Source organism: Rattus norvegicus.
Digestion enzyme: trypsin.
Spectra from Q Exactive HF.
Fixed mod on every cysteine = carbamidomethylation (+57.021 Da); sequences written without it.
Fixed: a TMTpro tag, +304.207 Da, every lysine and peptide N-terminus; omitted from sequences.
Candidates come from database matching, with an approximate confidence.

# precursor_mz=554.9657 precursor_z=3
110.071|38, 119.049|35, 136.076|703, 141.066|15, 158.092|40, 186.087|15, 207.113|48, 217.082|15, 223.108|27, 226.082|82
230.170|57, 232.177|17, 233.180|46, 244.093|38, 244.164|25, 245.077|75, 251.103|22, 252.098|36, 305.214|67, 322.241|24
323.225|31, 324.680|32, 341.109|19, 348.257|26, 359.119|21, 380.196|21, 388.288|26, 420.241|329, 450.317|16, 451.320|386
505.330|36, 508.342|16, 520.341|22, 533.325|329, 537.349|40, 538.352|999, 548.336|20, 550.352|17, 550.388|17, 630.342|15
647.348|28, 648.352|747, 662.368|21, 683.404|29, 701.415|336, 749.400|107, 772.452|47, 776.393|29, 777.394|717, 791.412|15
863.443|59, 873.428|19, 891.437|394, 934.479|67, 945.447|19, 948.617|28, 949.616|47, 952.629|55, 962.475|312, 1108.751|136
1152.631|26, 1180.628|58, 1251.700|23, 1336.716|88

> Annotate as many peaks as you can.
ion	m/z
y2	538.352
b3	648.352
b4	777.394
imm Y	136.076
b5	891.437
y1	451.320
y3	701.415
b1	420.241
b2	533.325
b6	962.475
a4	749.400
internal EN-18	226.082
internal DE	245.077
cleaved tag	305.214
a6	934.479
a5	863.443
y4	772.452
internal NA-28	158.092
internal EN	244.093
a2	505.330
y3-18	683.404
internal YS-28	223.108
y2-18	520.341
internal YS	251.103
internal DEN	359.119
b6-17	945.447
b5-18	873.428
internal DEN-18	341.109
internal DE-28	217.082
b3-18	630.342
internal NA	186.087

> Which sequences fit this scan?
* DIDENAYSK	99%

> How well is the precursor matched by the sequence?
The calculated m/z equals 554.9659; accordingly, the error equals -0.3 ppm.

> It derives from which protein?
26S proteasome non-ATPase regulatory subunit 2 (Psmd2, Q4FZT9), residues 220 to 228.